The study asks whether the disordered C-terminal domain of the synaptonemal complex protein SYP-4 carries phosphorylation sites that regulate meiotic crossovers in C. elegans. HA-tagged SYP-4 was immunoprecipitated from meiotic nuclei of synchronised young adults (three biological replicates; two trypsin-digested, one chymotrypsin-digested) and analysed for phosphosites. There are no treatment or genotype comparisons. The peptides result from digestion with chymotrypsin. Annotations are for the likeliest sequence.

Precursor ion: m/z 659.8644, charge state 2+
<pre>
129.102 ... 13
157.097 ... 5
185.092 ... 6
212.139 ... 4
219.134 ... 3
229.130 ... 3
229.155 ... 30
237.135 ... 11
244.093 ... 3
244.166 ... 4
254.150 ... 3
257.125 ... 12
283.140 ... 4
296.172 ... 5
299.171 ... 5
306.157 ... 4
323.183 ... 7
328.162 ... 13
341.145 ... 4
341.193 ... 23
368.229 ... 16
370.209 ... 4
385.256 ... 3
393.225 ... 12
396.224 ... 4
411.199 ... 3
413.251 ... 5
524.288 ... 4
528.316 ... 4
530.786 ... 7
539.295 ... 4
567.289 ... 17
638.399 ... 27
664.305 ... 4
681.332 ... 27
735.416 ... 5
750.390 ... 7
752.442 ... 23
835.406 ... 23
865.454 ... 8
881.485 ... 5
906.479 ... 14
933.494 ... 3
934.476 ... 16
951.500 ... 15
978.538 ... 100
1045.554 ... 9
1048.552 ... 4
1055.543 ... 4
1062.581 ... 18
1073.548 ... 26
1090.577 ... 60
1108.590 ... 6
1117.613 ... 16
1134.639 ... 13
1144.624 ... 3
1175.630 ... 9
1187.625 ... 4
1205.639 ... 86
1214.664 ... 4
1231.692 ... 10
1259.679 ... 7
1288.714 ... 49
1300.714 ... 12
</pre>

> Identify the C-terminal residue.
L/I, leucine or isoleucine.

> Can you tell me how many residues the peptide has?
It contains 12 residues.

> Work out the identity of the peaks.
- 229.155: y2
- 385.256: y3
- 638.399: y6
- 752.442: y7
- 881.485: y8
- 978.538: y9
- 1134.639: y10
- 1231.692: y11
- 185.092: b2
- 341.193: b3
- 567.289: b5
- 681.332: b6
- 835.406: b8
- 934.476: b9
- 1090.577: b10
- 1187.625: b11
- 368.229: y3-NH3
- 735.416: y7-NH3
- 1117.613: y10-NH3
- 1214.664: y11-NH3
- 323.183: b3-H2O
- 664.305: b6-NH3
- 1073.548: b10-NH3
- 157.097: a2
- 539.295: a5
- 906.479: a9
- 1062.581: a10
- 244.093: int. EN
- 254.150: int. PGV
- 341.145: int. PEN

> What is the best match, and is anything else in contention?
SPRPENPGVRPL
ID confidence: 0.99
Lower-ranked matches: n/a

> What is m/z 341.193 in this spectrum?
The ion b3 accounts for m/z 341.193: the first 3 residues (SPR), charge 1+.

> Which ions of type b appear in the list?
b2, b3, b5, b6, b8, b9, b10 and b11.

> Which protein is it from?
Hydroxyacid-oxoacid transhydrogenase, mitochondrial (hphd-1, Q9U2M4), residues 257 to 268.

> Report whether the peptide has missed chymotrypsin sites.
Zero missed sites.